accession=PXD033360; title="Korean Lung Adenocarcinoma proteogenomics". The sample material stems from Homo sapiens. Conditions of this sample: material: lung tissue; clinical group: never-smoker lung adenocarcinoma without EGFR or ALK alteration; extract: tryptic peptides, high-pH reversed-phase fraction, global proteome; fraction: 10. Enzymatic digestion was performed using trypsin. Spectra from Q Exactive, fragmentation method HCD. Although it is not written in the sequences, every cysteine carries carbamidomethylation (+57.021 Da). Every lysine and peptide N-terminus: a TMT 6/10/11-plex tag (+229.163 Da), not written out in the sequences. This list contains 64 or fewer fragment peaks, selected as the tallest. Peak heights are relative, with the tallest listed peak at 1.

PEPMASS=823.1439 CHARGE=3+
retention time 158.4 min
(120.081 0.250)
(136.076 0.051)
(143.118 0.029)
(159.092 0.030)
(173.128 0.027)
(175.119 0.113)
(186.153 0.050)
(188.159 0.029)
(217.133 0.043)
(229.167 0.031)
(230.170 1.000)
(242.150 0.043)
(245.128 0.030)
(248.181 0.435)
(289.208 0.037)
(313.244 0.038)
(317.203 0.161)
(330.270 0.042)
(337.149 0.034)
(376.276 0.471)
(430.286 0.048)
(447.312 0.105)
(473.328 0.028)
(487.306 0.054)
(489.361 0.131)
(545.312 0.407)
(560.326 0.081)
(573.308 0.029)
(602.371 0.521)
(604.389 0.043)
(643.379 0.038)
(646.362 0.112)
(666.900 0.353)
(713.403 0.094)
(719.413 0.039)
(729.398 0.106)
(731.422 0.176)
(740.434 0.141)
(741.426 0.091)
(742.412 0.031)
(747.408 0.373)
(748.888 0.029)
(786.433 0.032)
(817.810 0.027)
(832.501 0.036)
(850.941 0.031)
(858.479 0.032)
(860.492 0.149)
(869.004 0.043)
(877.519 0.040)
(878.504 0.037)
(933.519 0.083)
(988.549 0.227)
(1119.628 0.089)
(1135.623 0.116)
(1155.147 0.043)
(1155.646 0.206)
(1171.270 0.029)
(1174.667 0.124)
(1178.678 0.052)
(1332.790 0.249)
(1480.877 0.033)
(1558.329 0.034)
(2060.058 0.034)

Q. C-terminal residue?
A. K (lysine).

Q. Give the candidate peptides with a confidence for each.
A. SLDTTLQFPFKEPEK (confidence 0.99)

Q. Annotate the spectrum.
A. imm F 120.081; int(FP-CO) 217.133; cleaved tag 230.170; int(LQ) 242.150; int(FP) 245.128; a1 289.208; b1 317.203; y1 376.276; b2 430.286; y2-H2O 487.306; b3 545.312; y3 602.371; b4 646.362; y7^2 666.900; y4-H2O 713.403; a5 719.413; b5-H2O 729.398; y8^2 740.434; b5 747.408; a6 832.501; b6 860.492; b11^2 869.004; b12^2 933.519; b7 988.549; b8 1135.623; y7 1332.790

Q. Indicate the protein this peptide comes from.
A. Proto-oncogene vav (VAV1, P15498), residues 756 to 770.

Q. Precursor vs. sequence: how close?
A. The mass error is +4.9 ppm, as the calculated m/z is 823.1399.

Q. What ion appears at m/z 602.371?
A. The ion y3 accounts for m/z 602.371: the last 3 residues (PEK), charge 1+.